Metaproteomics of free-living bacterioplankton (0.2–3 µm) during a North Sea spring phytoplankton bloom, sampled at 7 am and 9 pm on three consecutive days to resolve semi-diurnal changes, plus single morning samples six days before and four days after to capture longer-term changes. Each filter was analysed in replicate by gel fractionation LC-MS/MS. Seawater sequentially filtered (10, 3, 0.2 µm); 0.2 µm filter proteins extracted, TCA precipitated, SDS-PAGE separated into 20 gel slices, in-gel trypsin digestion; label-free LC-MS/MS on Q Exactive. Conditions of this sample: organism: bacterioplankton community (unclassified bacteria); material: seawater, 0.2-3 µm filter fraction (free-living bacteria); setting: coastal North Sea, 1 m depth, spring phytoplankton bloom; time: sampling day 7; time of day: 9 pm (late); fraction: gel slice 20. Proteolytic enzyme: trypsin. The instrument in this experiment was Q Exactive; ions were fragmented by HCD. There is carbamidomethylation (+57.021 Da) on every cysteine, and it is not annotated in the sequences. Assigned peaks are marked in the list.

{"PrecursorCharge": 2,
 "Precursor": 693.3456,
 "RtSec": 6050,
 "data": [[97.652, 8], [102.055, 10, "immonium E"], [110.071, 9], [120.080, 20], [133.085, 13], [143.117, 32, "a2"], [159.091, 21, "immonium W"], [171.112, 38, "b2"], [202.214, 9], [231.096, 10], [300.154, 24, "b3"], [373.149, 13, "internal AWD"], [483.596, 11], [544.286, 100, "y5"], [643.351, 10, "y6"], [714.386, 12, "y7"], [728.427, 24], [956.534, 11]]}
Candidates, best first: {"GLEAWDAVPGWGK": "fairly confident, 90%"}
Mods: none
Formula: C65H92N16O18
Precursor error: -0.7 ppm
Explained intensity: 69%
Cleavages seen: 5 of 12
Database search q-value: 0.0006
Measured neutral mass: 1384.677 Da
Residues the ladder does not order: G1-L2, A4-D6, P9-K13